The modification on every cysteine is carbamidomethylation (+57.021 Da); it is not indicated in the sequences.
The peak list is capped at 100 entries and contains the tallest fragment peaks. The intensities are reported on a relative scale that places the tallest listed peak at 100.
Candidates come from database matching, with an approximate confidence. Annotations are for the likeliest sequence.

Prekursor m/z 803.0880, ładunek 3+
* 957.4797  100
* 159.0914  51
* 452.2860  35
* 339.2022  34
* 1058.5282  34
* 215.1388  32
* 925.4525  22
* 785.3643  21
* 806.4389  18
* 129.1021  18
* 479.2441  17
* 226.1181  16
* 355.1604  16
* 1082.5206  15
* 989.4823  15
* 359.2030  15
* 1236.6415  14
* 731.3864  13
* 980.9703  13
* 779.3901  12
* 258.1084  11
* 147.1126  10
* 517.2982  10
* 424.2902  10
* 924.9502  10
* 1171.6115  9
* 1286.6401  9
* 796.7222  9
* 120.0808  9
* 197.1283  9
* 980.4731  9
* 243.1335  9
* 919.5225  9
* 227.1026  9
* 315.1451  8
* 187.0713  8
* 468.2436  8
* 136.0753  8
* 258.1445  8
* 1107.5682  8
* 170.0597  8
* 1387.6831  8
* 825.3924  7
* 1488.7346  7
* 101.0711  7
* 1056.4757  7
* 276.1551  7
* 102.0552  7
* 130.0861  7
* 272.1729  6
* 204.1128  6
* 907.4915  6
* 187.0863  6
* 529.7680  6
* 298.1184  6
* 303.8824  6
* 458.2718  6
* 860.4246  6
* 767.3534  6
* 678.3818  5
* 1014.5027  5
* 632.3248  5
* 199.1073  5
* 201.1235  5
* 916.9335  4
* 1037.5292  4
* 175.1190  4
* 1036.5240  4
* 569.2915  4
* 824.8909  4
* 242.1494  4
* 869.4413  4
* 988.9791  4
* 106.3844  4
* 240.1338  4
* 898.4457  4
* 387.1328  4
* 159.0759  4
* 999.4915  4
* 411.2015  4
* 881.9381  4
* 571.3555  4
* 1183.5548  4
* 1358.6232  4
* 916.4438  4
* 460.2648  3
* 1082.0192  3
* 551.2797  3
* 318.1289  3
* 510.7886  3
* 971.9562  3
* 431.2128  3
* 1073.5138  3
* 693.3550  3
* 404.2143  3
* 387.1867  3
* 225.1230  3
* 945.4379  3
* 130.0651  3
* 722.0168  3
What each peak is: y8 957.4797 | b4 452.2860 | b3 339.2022 | y9 1058.5282 | b7 806.4389 | y8²⁺ 479.2441 | b2 226.1181 | internal PEQ 355.1604 | y3 359.2030 | b11 1236.6415 | y6 731.3864 | a4 424.2902 | y10 1171.6115 | y11 1286.6401 | b8 919.5225 | internal IPEQ 468.2436 | y12 1387.6831 | y13 1488.7346 | Q immonium 101.0711 | E immonium 102.0552 | y2 272.1729 | y9²⁺ 529.7680 | y4 458.2718 | y7 860.4246 | b6 678.3818 | y1 175.1190 | internal PEQIT 569.2915 | internal PEC 387.1328 | y5 571.3555 | internal TTD 318.1289 | internal ITTD 431.2128
Potential peptides:
1. PQLIPEQITTDITPECLVSPR | very high
Modifications: only the fixed ones | Chemical formula: C105H175N27O35S | Error: -1.8 ppm | Cleavages seen: 18 of 20 | From protein: Fermitin family homolog 2 (FERMT2, Q96AC1) | Residues: 505-525 | Taxon: Homo sapiens | Cleavage: one end was not made by the enzyme | Order not shown by the fragments: P1-Q2, P5-E6

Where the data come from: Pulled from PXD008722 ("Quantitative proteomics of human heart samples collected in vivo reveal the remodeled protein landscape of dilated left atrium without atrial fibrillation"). The sample is from Homo sapiens. Sample conditions: material: right atrium biopsy; clinical group: mitral valve regurgitation; fraction: 9. Digest: trypsin. How were the spectra acquired? On Q Exactive, using HCD.